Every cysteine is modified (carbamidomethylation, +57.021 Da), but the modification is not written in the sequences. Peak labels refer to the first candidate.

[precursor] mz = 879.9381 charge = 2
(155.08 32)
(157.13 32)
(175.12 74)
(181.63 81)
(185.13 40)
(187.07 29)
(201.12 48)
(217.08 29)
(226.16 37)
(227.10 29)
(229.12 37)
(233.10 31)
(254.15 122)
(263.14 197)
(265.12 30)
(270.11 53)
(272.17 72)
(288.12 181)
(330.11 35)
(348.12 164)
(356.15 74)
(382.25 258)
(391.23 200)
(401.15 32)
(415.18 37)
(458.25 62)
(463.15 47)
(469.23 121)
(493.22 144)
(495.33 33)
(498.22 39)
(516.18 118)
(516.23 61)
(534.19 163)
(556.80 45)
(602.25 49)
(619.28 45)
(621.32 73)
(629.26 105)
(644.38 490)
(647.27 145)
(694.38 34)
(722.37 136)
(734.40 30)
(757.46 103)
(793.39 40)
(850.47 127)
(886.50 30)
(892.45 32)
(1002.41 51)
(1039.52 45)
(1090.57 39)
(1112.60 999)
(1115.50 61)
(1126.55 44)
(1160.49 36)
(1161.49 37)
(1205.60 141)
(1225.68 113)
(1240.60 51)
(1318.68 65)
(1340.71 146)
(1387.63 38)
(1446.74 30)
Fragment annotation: y2 +PF 263.14, y3 +K 391.23, y6 +PGV 644.38, y7 +L 757.46, y8 +E 886.50, y10 +PE 1112.60, y10^2 556.80, y11 +L 1225.68, y12 +D 1340.71, b2 +AD 187.07, b3 +T 288.12, b5 +MD 534.19, b6 +L 647.27, b9 +PEE 1002.41, b10 +L 1115.50, b3-H2O 270.11, b4-H2O 401.15, b5-H2O 516.18, b6-H2O 629.26, a6 619.28, internal-PG 155.08, internal-DL-CO 201.12, internal-DT 217.08, internal-KP 226.16, internal-PE 227.10, internal-DL 229.12, internal-TM 233.10, internal-PGV 254.15, internal-DTM-H2O 330.11, internal-DTM 348.12, internal-PEE 356.15, internal-PGVK 382.25, internal-DTMD 463.15, internal-LPEE 469.23
Leading candidate: ADTMDLPEELPGVKPF (confidence 0.99)
PTMs: none | Molecular formula: C79H123N17O26S | Precursor mass error: +4.0 ppm | Explained intensity: 71% | Bonds covered: 10 of 15 | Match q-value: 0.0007 | Measured neutral mass: 1757.862 Da

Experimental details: Sample organism: Cricetulus griseus. Sample details: strain: CHO-K1GS (non-antibody producing); material: cell pellet; medium: CD FortiCHO with 4 mM L-glutamine; treatment: cycloheximide before harvest; dose: 100 µg/ml for 5 min; time: 96 h (exponential phase). Digestion was done with trypsin. The measurements used Orbitrap Eclipse as the mass spectrometer and HCD for fragmentation.